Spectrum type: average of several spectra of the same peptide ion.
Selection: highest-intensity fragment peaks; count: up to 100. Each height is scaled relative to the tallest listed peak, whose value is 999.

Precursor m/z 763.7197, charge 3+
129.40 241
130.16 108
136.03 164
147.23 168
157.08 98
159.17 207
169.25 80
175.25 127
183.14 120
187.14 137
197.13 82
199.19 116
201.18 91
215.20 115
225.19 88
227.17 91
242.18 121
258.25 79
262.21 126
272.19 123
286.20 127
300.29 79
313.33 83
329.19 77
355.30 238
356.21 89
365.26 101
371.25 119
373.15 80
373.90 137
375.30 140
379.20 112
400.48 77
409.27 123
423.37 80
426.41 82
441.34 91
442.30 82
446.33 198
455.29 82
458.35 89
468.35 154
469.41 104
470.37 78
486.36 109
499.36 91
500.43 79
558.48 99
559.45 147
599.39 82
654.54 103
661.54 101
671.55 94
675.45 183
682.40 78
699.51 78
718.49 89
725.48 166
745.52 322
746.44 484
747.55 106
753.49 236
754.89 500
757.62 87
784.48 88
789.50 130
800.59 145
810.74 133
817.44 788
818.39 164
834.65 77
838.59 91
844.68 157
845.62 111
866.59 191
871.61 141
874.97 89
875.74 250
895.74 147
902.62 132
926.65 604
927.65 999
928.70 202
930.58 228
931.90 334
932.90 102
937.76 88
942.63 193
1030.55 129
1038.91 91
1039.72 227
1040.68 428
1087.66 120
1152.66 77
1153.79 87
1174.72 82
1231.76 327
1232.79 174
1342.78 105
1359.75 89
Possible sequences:
1) RM(ox)NAEGAALQGSGWVWLALDK | confident
Formula: C101H157N29O30S
Theoretical neutral mass: 2288.1372 Da
Share of listed intensity explained: 37%
Bond coverage: 14 of 20
Residues whose order the peaks leave open: R1-G6, G13-W14
Peaks accounted for: 147.23: y1, 159.17: imm W, 262.21: y2, 286.20: b2-18, 375.30: y3, 409.27: b8^2, 446.33: y4, 558.48: b11^2, 559.45: y5, 675.45: b6, 745.52: y6, 746.44: b7, 747.55: b7 13C, 789.50: a8, 817.44: b8, 818.39: b8 13C, 844.68: y7, 927.65: y18-18^2, 930.58: b9, 1087.66: y9, 1174.72: y10, 1231.76: y11, 1232.79: y11 13C, 1342.78: y12-17, 1359.75: y12

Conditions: The sample under study is from Zea mays. Fragmentation = HCD. Low-resolution MS/MS; allow 0.5 m/z on fragment masses.